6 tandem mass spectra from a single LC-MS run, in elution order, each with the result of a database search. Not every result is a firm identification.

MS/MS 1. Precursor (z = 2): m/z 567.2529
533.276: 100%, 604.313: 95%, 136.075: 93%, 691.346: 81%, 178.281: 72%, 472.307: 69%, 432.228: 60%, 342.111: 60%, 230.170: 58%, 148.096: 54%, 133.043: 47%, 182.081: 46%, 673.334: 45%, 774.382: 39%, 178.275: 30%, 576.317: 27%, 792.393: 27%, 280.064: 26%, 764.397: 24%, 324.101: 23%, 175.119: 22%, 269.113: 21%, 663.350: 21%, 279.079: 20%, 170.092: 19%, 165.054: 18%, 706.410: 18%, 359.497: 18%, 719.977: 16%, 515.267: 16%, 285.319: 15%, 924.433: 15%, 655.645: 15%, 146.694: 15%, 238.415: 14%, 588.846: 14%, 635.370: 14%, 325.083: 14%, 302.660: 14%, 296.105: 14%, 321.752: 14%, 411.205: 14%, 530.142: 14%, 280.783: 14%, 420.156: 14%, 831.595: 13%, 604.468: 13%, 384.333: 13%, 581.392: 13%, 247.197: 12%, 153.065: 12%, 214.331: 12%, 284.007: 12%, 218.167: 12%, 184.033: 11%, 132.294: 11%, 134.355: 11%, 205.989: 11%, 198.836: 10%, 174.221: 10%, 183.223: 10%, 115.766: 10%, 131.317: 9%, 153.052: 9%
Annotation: 182.081 [y1] | 342.111 [y2] | 432.228 [b2] | 533.276 [b3] | 604.313 [b4] | 691.346 [b5] | 792.393 [b6] | 324.101 [y2-H2O] | 515.267 [b3-H2O] | 673.334 [b5-H2O] | 774.382 [b6-H2O] | 576.317 [a4] | 663.350 [a5] | 764.397 [a6] | 420.156 [int. ASTC(+57.02)] | 133.043 [immonium C(cam)] | 136.075 [immonium Y] | 230.170 [whole tag]
Sequence: (+229.16)-SDTASTC(+57.02)Y
Est. probability: 0.99
Formula: C43[13C]4H73N10[15N]O19S
Calculated monoisotopic mass: 1132.4909 Da
Precursor error: +0.3 ppm
Explained intensity: 52%
Cleavages seen: 6 of 7
Protein: Ig-like domain-containing protein (A0A8P0TLC0)
Position in protein: 119-126

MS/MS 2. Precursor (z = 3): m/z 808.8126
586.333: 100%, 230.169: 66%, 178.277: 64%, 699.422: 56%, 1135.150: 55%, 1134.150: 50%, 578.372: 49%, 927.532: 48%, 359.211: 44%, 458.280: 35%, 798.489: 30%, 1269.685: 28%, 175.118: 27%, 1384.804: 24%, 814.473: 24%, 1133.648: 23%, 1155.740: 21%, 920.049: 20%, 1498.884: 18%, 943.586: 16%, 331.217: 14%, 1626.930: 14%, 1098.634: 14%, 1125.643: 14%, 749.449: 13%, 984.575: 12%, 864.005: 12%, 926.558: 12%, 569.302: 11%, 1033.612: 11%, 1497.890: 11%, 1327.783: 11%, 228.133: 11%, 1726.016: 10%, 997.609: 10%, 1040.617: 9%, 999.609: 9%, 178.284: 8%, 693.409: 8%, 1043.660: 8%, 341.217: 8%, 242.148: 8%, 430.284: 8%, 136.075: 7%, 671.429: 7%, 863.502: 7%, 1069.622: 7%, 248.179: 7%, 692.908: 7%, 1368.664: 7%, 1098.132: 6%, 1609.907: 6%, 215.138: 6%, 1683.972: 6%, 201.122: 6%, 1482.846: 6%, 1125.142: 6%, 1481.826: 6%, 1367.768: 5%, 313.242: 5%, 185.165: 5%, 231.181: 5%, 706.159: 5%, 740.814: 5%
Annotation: 175.118 [y1] | 943.586 [y7] | 1155.740 [y9] | 578.372 [y9^2] | 1327.783 [y11] | 1384.804 [y12] | 692.908 [y12^2] | 1497.890 [y13] | 749.449 [y13^2] | 1626.930 [y14] | 863.502 [y15^2] | 1033.612 [y18^2] | 359.211 [b1] | 458.280 [b2] | 586.333 [b3] | 699.422 [b4] | 798.489 [b5] | 927.532 [b6] | 1040.617 [b7] | 1269.685 [b10] | 1481.826 [b12] | 920.049 [b13^2] | 926.558 [y7-NH3] | 1367.768 [y12-NH3] | 1609.907 [y14-NH3] | 331.217 [a1] | 430.284 [a2] | 671.429 [a4] | 201.122 [int. SL] | 228.133 [int. VQ] | 242.148 [int. QL] | 341.217 [int. VQL] | 230.169 [whole tag] | 693.409 [y12^2 isotope] | 864.005 [y15^2 isotope] | 1498.884 [y13 isotope]
Sequence: (+229.16)-EVQLVELGGDLVK(+229.16)PGGSLR
Est. probability: 0.75
Other contenders: something else (confidence 0.25)

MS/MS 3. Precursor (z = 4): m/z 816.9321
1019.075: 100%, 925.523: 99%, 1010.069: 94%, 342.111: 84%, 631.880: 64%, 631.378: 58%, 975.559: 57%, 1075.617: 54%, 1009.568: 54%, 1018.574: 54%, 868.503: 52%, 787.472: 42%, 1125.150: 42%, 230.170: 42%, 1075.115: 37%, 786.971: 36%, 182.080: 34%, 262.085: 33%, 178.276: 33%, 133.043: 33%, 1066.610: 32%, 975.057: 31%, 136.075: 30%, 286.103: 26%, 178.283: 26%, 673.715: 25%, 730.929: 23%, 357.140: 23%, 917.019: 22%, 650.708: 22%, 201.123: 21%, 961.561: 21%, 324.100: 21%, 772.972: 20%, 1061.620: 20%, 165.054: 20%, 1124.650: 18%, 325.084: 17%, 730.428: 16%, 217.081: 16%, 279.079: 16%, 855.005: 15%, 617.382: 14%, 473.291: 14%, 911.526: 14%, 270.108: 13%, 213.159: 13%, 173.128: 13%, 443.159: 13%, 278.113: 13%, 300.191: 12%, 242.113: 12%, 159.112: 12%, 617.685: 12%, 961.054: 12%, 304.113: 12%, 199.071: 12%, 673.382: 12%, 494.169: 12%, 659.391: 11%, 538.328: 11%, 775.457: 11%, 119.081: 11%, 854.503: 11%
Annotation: 182.080 [y1] | 342.111 [y2] | 443.159 [y3] | 659.391 [b4] | 631.378 [b8^2] | 730.428 [b10^2] | 786.971 [b11^2] | 868.503 [b12^2] | 925.523 [b13^2] | 975.057 [b14^2] | 1018.574 [b15^2] | 1075.115 [b16^2] | 1124.650 [b17^2] | 324.100 [y2-H2O] | 1009.568 [b15-H2O^2] | 1010.069 [b15-NH3^2] | 1066.610 [b16-NH3^2] | 159.112 [a2] | 173.128 [int. SL-CO] | 199.071 [int. DT-H2O] | 201.123 [int. SL] | 213.159 [int. LV] | 217.081 [int. DT] | 262.085 [int. TC(+57.02)] | 278.113 [int. YN] | 286.103 [int. SDT-H2O] | 300.191 [int. VSL] | 304.113 [int. SDT] | 473.291 [int. DK(+229.16)] | 133.043 [immonium C(cam)] | 136.075 [immonium Y] | 230.170 [whole tag] | 631.880 [b8^2 isotope] | 730.929 [b10^2 isotope] | 787.472 [b11^2 isotope] | 975.559 [b14^2 isotope] | 1019.075 [b15^2 isotope] | 1075.617 [b16^2 isotope] | 1125.150 [b17^2 isotope]
Sequence: SVDK(+229.16)STGK(+229.16)PTLYNVSLVLSDTASTC(+57.02)Y
Est. probability: 0.99
Formula: C137[13C]8H236N32[15N]2O48S
Calculated monoisotopic mass: 3263.7001 Da
Precursor error: -0.2 ppm
Explained intensity: 77%
Cleavages seen: 13 of 25
Protein: Ig-like domain-containing protein (A0A8P0TLC0)
Position in protein: 101-126

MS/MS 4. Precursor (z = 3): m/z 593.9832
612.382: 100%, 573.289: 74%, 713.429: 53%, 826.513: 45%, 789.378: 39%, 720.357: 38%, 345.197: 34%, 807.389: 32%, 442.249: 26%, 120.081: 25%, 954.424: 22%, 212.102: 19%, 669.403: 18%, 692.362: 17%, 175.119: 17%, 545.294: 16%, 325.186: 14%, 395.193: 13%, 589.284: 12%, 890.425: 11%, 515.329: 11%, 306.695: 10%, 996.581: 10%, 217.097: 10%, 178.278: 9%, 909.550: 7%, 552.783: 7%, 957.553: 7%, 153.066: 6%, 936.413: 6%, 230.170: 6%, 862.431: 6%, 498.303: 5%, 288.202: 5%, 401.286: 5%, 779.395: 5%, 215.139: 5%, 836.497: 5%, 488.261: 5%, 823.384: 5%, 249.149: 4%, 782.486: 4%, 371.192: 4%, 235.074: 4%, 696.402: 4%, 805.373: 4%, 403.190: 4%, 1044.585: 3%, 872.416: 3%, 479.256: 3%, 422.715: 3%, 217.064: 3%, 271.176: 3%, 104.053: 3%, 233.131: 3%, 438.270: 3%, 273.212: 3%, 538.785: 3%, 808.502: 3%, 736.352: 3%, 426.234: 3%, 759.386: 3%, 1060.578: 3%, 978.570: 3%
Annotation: 175.119 [y1] | 288.202 [y2] | 401.286 [y3] | 515.329 [y4] | 612.382 [y5] | 306.695 [y5^2] | 713.429 [y6] | 826.513 [y7] | 1060.578 [y9] | 345.197 [b1] | 442.249 [b2] | 573.289 [b3] | 720.357 [b4] | 807.389 [b5] | 954.424 [b6] | 271.176 [y2-NH3] | 498.303 [y4-NH3] | 696.402 [y6-NH3] | 808.502 [y7-H2O] | 909.550 [y8-CH4SO] | 996.581 [y9-CH4SO] | 789.378 [b5-H2O] | 890.425 [b6-CH4SO] | 936.413 [b6-H2O] | 545.294 [a3] | 692.362 [a4] | 779.395 [a5] | 212.102 [int. PN] | 215.139 [int. IT] | 217.064 [int. SM(+15.99)-H2O] | 235.074 [int. SM(+15.99)] | 325.186 [int. PNI] | 426.234 [int. ITPN] | 438.270 [int. PNIL] | 104.053 [immonium M] | 120.081 [immonium F] | 230.170 [whole tag]
Sequence: (+229.16)-DPMFSM(+15.99)ITPNILR
Est. probability: 0.70
Other contenders: (+229.16)-DPM(+15.99)FSMITPNILR (confidence 0.30)
These differ only in where the modification sits.
Protein: Complement C3 (C3, A0A8C0NYP3)
Position in protein: 73-85

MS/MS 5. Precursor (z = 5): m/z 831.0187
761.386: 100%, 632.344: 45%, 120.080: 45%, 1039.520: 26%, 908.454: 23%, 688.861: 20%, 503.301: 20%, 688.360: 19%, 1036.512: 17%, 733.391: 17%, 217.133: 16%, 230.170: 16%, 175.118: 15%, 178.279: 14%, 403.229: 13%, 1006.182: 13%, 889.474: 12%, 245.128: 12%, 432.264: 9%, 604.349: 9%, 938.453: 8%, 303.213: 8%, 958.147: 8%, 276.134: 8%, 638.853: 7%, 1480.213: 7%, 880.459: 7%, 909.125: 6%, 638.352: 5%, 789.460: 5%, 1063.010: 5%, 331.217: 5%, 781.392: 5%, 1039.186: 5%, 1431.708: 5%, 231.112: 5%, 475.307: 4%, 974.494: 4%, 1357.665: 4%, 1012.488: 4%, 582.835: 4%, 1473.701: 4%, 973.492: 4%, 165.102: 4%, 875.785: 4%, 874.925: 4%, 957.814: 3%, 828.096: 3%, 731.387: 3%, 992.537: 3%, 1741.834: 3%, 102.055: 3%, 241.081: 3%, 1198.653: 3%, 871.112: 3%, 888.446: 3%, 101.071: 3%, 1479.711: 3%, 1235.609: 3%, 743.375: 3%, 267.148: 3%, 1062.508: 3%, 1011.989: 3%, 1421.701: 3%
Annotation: 175.118 [y1] | 403.229 [y2] | 889.474 [y6] | 688.360 [y10^2] | 781.392 [y12^2] | 938.453 [y16^2] | 1011.989 [y17^2] | 1062.508 [y18^2] | 957.814 [y22^3] | 1039.186 [y24^3] | 331.217 [b1] | 432.264 [b2] | 503.301 [b3] | 632.344 [b4] | 761.386 [b5] | 908.454 [b6] | 1036.512 [b7] | 1198.653 [y9-NH3] | 1473.701 [y11-NH3] | 743.375 [b5-H2O] | 475.307 [a3] | 604.349 [a4] | 733.391 [a5] | 880.459 [a6] | 217.133 [int. PF-CO] | 245.128 [int. PF] | 276.134 [int. FQ] | 992.537 [int. PFFNEK(+229.16)] | 101.071 [immonium Q] | 102.055 [immonium E] | 120.080 [immonium F] | 230.170 [whole tag] | 688.861 [y10^2 isotope] | 958.147 [y22^3 isotope] | 1012.488 [y17^2 isotope] | 1063.010 [y18^2 isotope]
Sequence: (+229.16)-TTAEEFQPFFNEK(+229.16)TFGAGEADC(+57.02)GLRPLFEK(+100.02)R
Est. probability: 0.85
Other contenders: something else (confidence 0.15)
Formula: C181[13C]8H282N44[15N]2O57S
Calculated monoisotopic mass: 4150.0512 Da
Precursor error: +1.4 ppm
Explained intensity: 76%
Cleavages seen: 16 of 30
Protein: Prothrombin (F2, A0A8C0SEK6)
Position in protein: 314-344

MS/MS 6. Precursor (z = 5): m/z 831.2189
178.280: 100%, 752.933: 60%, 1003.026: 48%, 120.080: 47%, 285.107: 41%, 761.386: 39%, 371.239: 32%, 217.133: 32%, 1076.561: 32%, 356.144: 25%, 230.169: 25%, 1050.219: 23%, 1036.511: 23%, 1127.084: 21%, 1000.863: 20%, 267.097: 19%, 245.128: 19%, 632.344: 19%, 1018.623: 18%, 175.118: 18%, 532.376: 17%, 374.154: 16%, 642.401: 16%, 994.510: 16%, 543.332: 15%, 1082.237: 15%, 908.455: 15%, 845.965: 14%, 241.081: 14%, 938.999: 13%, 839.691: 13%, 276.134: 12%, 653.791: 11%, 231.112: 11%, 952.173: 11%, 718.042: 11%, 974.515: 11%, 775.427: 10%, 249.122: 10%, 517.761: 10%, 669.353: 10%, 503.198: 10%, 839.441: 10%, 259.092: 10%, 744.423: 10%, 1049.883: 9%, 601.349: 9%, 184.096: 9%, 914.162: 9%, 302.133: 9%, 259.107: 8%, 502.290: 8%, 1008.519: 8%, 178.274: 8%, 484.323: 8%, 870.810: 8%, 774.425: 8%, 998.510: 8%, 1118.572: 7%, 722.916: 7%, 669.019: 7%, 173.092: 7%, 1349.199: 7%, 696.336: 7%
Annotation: 175.118 [y1] | 532.376 [y2] | 1018.623 [y6] | 752.933 [y10^2] | 502.290 [y10^3] | 845.965 [y12^2] | 938.999 [y14^2] | 974.515 [y15^2] | 1003.026 [y16^2] | 669.019 [y16^3] | 1076.561 [y17^2] | 718.042 [y17^3] | 1127.084 [y18^2] | 632.344 [b4] | 761.386 [b5] | 908.455 [b6] | 1036.511 [b7] | 744.423 [y10-NH3^2] | 994.510 [y16-NH3^2] | 1118.572 [y18-NH3^2] | 1008.519 [a7] | 173.092 [int. TA] | 217.133 [int. PF-CO] | 231.112 [int. TF-H2O] | 241.081 [int. EE-H2O] | 245.128 [int. PF] | 249.122 [int. TF] | 259.092 [int. EE] | 276.134 [int. FQ] | 302.133 [int. TAE] | 120.080 [immonium F] | 230.169 [whole tag] | 669.353 [y16^3 isotope]
Sequence: (+229.16)-TTAEEFQPFFNEK(+100.02)TFGAGEADC(+57.02)GLRPLFEK(+229.16)R isolated at M+1
Est. probability: 0.40
Other contenders: something else (confidence 0.60)

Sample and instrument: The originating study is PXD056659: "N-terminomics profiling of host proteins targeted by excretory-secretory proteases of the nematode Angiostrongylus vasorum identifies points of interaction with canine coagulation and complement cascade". The study's record names Canis lupus familiaris and Angiostrongylus vasorum. Sample conditions: material: serum; health: healthy; tmt channels: Angiostrongylus vasorum ESP-treated and PBS control, 5 dogs each; extract: post-polymer N-terminal peptides (TAILS). Protease for the digest: trypsin. How were the spectra acquired? On Orbitrap Fusion Lumos, using HCD.